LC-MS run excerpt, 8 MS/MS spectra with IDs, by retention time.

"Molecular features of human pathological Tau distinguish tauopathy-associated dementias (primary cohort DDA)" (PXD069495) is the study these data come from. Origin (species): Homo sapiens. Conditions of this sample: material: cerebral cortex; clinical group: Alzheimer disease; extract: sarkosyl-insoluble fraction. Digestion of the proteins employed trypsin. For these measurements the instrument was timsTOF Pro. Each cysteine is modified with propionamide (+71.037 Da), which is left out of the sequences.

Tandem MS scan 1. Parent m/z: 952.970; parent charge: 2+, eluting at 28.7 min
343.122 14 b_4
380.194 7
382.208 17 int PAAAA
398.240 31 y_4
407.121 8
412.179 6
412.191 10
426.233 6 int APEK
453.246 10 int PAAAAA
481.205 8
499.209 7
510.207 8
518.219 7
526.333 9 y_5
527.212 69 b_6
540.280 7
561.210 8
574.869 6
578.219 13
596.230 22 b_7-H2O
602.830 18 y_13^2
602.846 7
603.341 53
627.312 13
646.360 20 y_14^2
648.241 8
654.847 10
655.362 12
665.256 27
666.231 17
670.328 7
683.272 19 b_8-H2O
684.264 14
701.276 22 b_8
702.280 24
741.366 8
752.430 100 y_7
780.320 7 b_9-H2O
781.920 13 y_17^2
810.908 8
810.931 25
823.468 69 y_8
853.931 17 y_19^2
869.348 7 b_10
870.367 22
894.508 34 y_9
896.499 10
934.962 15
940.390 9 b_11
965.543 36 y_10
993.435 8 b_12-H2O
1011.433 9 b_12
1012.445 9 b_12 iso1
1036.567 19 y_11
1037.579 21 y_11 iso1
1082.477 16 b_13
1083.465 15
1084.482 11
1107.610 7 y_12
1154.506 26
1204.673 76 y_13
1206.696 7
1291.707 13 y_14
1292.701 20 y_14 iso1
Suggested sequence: (pyro)-QSSGPSSSPAAAAAPEKPGPK [99%]

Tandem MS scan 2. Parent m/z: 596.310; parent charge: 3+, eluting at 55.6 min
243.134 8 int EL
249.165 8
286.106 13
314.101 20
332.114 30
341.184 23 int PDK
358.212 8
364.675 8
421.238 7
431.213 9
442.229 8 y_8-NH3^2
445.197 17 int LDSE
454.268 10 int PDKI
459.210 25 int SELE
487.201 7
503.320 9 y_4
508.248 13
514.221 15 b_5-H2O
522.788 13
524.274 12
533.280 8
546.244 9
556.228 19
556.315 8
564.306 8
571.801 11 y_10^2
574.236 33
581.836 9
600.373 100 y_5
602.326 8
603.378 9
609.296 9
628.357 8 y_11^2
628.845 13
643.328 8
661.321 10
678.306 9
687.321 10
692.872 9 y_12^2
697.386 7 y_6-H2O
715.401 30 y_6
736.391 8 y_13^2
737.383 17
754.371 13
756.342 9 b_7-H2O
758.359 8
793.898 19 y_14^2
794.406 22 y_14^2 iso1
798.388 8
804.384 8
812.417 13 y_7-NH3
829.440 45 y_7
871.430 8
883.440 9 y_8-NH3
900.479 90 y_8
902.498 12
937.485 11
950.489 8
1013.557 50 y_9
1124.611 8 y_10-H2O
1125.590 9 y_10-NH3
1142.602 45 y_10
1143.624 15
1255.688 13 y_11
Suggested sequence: SLDSELEIANDPDKIK [99%]

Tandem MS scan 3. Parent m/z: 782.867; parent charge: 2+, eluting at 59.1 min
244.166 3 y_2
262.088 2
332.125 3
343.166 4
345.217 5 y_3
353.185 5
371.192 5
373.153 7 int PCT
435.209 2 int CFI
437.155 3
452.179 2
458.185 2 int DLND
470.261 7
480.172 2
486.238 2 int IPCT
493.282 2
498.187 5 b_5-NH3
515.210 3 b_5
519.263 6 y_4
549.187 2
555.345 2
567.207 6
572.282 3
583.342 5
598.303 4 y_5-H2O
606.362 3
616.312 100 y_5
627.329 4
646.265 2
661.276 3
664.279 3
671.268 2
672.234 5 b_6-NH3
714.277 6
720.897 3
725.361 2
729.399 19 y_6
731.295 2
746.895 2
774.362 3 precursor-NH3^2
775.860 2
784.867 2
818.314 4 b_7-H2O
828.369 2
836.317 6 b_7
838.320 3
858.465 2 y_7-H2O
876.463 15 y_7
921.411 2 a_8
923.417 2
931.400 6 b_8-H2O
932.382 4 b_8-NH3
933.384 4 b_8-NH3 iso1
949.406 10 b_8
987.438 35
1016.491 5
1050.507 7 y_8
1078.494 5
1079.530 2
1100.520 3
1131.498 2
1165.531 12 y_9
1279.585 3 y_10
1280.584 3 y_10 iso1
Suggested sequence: GDLNDCFIPCTPK [99%]

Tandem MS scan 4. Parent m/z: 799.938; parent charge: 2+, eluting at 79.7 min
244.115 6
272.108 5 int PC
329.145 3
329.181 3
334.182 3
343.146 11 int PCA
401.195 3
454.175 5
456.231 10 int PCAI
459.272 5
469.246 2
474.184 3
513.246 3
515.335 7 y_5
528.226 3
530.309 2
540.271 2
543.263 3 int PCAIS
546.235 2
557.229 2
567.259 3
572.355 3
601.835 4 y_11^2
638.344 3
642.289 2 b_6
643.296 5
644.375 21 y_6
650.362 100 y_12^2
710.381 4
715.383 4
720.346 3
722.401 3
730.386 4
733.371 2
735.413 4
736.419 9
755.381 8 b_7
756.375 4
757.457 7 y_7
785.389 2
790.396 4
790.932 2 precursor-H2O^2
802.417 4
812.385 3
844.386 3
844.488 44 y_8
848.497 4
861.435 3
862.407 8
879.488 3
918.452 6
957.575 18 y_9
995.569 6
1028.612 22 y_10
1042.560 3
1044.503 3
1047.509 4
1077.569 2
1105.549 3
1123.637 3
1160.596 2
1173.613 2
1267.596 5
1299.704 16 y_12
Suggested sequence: GLEPCAISIEVLGAR [99%]

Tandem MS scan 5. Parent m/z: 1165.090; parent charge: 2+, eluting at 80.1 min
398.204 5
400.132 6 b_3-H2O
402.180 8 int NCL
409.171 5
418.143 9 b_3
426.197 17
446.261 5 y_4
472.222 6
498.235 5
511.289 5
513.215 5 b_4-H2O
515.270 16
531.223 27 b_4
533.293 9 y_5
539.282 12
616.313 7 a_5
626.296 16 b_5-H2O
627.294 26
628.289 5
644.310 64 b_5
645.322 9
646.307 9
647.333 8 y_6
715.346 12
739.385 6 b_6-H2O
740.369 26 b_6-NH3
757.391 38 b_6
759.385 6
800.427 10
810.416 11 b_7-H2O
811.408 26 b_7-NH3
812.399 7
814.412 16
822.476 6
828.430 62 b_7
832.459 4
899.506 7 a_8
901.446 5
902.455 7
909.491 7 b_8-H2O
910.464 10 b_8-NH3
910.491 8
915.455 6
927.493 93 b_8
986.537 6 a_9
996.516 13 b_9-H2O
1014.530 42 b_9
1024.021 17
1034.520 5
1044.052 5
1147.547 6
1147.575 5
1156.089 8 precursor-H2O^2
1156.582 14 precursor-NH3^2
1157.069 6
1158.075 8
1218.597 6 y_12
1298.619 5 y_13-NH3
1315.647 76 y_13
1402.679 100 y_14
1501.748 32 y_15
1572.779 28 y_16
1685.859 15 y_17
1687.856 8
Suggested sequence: ENCLILAVSPANSDLANSDALK [99%]

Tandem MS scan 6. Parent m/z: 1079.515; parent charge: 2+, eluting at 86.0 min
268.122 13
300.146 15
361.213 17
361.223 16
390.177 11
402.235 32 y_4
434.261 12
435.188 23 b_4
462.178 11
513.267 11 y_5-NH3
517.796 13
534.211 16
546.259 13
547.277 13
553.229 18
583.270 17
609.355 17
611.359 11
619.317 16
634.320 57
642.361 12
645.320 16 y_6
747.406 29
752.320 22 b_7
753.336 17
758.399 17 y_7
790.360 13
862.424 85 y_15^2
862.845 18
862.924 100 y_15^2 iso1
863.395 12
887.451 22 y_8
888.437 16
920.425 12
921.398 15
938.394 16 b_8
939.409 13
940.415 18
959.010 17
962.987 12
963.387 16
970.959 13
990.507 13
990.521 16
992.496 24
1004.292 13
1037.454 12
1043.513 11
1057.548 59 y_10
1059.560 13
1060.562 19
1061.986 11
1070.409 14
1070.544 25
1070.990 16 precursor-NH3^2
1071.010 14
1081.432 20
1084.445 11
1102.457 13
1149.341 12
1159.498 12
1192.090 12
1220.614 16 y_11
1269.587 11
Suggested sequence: TDFAPGYWYGIELDQPTGK [90%]

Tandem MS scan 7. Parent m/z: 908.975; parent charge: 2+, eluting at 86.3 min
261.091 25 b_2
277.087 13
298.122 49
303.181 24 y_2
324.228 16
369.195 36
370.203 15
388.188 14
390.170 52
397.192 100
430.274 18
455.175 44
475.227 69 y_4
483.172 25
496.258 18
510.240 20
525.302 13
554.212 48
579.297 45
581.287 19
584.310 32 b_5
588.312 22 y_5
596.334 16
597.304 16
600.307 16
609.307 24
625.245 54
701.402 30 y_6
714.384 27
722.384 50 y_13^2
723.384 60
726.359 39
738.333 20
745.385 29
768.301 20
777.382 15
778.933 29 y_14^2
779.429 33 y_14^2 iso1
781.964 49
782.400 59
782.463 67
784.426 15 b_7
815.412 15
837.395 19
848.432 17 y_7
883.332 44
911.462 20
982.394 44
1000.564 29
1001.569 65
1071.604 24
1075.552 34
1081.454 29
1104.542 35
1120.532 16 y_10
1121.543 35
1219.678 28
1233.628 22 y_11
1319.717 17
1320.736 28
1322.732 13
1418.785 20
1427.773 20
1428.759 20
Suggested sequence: MELPIISNAM(ox)LIGDQR [90%]; alternatively M(ox)ELPIISNAMLIGDQR [5%]
Positional isomers that this scan does not fully resolve.

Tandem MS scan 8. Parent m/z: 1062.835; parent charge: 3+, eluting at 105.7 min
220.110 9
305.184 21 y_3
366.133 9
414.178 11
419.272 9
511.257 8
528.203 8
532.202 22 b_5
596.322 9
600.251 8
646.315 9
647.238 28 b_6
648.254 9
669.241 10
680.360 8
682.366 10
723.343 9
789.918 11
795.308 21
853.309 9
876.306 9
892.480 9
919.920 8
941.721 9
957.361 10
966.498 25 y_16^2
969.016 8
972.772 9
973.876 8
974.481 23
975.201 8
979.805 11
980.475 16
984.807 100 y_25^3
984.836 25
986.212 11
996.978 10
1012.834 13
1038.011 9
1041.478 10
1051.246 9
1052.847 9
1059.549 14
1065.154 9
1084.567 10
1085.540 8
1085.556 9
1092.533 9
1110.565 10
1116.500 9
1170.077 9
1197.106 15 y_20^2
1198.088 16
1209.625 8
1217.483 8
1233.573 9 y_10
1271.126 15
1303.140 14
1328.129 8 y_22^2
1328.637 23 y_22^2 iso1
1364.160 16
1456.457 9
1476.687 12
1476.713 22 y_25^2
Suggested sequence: SM(ox)PEADFSSWTPLEFLVETFHDWITGK [90%]